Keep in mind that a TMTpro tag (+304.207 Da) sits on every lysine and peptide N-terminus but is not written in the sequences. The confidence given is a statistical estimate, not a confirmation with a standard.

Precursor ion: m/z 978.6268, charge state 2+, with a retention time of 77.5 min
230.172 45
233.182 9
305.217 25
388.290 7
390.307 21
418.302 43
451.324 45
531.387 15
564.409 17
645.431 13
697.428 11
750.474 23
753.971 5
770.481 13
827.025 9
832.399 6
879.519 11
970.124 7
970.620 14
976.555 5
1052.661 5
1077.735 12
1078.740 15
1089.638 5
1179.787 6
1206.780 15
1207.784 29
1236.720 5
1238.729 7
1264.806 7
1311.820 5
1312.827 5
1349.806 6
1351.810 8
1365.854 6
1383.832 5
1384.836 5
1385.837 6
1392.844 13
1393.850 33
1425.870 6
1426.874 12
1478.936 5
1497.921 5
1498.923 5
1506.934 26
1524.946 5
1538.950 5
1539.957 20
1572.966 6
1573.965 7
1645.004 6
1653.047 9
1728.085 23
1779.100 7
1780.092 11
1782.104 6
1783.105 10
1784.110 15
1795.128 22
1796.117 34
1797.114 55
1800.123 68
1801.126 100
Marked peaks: y1 +K = 451.324; y2 +I = 564.409; y4 +GE = 750.474; y5 +E = 879.519; y6 +K = 1311.820; y7 +N = 1425.870; y8 +L = 1538.950; b1 +I = 418.302; b2 +L = 531.387; b3 +N = 645.431; b4 +K = 1077.735; b5 +E = 1206.780; b7 +GE = 1392.844; a1 = 390.307; tag ion = 305.217; b4 13C = 1078.740; y6 13C = 1312.827
Assignment: ILNKEGEIK - 99%
Modifications: only the fixed ones
Calculated monoisotopic mass: 1955.2237 Da
Error: +7.8 ppm
Matched intensity: 29%
Backbone bonds with an ion: 7 of 8
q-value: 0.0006
From protein: Plasma membrane calcium-transporting ATPase 4 (Atp2b4, Q6Q477)
Taxon: Mus musculus
Precursor neutral mass: 1955.239 Da
Stretches of unproven order: G6-E7

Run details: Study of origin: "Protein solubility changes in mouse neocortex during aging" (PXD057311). Sample organism: Mus musculus. The study examines how protein solubility changes in mouse neocortex during aging, profiling the insoluble proteome (insolubilome) as a readout of proteostasis. Neocortex tissue fractions from mice of different ages were labelled with 18-plex TMT, pooled and fractionated, so every run contains all conditions. Recorded for this sample: run type: fraction series; material: neocortex; fraction: basic pH fraction 20. Proteolysis: trypsin. The fragmentation method was HCD, and the measurements were made on Orbitrap Exploris 480.